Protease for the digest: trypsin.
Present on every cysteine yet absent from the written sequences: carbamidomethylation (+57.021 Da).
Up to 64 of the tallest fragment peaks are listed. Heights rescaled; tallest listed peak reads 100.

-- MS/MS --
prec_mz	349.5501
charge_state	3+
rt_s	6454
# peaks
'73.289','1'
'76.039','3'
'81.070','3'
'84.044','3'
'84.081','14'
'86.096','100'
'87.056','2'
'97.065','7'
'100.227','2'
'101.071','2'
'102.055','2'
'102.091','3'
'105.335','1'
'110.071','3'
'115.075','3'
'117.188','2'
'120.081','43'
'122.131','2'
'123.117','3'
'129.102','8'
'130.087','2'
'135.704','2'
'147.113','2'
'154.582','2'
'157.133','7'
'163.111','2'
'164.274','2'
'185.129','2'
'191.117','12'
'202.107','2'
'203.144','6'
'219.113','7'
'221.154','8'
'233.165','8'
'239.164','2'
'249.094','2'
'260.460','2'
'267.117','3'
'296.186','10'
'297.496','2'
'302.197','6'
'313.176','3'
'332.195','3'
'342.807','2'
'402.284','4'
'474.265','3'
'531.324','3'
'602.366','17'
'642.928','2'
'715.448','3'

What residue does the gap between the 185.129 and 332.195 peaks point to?
With a residue mass of 147.068, phenylalanine (F) matches the gap of 147.066.

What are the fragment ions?
ion	m/z
imm E-H2O	84.044
imm K-NH3	84.081
imm L/I	86.096
imm E	102.055
imm F	120.081
y1-H2O	129.102
y1-NH3	130.087
y1	147.113
a2	157.133
b2	185.129
int. AF-CO	191.117
int. AF	219.113
b3	332.195
y3	402.284
y4	531.324
y5	602.366
y6	715.448

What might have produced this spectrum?
#1 IAFIAEVRK - confident, 99%

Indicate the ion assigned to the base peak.
That's imm L/I at m/z 86.096, in other words the immonium ion of leucine or isoleucine.

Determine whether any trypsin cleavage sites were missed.
Yes, 1: after R8.